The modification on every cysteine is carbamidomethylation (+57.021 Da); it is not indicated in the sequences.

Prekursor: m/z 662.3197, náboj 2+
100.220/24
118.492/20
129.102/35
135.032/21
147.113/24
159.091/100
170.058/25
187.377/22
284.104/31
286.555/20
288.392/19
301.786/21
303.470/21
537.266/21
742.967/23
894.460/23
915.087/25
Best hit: WNETQKFNEK - very likely, 90%
Mods: none
Elemental formula: C59H86N16O19
Calculated monoisotopic mass: 1322.6255 Da
Precursor error: -0.5 ppm
Share of listed intensity explained: 49%
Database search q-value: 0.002
Interpreted peaks: 129.102 -> y1-H2O+, 147.113 -> y1+, 159.091 -> Imm-W, 284.104 -> b2-NH3+, 537.266 -> y4+, 894.460 -> y7+

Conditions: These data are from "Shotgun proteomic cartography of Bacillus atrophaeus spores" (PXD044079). The sample was obtained from Bacillus atrophaeus ATCC 9372. The sample: strain: ATCC 9372; material: spores; extract: SDS-PAGE single band, trypsin digest. The protein sample was treated with trypsin for digestion. MS instrument: Q Exactive HF.